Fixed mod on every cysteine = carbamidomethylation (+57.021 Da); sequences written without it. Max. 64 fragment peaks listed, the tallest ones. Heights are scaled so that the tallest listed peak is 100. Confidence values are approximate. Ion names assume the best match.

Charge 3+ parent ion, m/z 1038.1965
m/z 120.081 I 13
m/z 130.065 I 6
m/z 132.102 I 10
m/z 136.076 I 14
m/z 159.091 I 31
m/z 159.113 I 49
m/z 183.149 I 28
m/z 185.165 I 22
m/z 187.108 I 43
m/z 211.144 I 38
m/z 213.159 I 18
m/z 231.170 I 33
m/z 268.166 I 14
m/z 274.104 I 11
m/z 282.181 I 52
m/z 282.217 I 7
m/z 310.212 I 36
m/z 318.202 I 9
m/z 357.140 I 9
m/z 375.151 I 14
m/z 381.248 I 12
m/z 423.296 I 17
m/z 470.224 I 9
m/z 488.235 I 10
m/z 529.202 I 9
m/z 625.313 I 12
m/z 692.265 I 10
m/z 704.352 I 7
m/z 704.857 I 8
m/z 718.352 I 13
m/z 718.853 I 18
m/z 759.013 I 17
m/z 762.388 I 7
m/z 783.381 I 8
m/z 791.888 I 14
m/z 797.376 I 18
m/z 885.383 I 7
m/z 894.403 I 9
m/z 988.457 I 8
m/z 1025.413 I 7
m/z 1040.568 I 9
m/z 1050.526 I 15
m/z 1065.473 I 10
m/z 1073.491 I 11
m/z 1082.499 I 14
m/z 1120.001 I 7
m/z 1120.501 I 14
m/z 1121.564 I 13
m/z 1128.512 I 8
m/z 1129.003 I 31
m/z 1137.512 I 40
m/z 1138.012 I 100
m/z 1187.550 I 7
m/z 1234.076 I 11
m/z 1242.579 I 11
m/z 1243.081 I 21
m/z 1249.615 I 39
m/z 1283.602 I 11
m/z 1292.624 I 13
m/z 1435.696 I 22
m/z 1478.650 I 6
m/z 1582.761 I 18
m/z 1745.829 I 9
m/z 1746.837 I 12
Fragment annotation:
- b21(2+) 13C, 1138.012
- VS-CO internal, 159.113
- VS internal, 187.108
- b21(2+), 1137.512
- b13, 1249.615
- PL internal, 211.144
- PLV internal, 310.212
- y2, 231.170
- immonium W, 159.091
- b21-NH3(2+), 1129.003
- PL-CO internal, 183.149
- b14, 1435.696
- b23(2+) 13C, 1243.081
- b15, 1582.761
- b8, 797.376
- b14(2+) 13C, 718.853
- y2-H2O, 213.159
- PLVI internal, 423.296
- b11, 1050.526
- b15(2+), 791.888
- b4, 375.151
- immonium Y, 136.076
- b14(2+), 718.352
- b12, 1121.564
- immonium F, 120.081
- b16 13C, 1746.837
- b13(2+), 625.313
- b24-NH3(2+), 1283.602
- b23(2+), 1242.579
- b3, 274.104
- b20(2+), 1073.491
- b23-NH3(2+), 1234.076
- b5, 488.235
- y1, 132.102
- b16, 1745.829
- y3, 318.202
- b4-H2O, 357.140
- b5-H2O, 470.224
- b21-H2O(2+), 1128.512
Likeliest peptide: TGDTIATHPGVAQWFYNDGNQPLVIVSVL 0.99
Modifications: none
Molecular formula: C142H214N36O43
Calculated monoisotopic mass: 3111.5665 Da
Precursor error: +0.4 ppm
Share of listed intensity explained: 74%
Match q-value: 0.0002
Neutral mass: 3111.568 Da
Order not fixed by the main ion series: T1-D3, A6-H8, P9-V11, N17-N20, P22-L23, V24-V26

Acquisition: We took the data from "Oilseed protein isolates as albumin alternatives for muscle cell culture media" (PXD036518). The sample: organism: Brassica napus; material: rapeseed protein isolate; extract: alkaline extraction, acid precipitation, soluble at pH 7.2, ultrafiltration 3 kDa. Digested with trypsin. Fragmentation was carried out by HCD, with Orbitrap Exploris 480 as the instrument.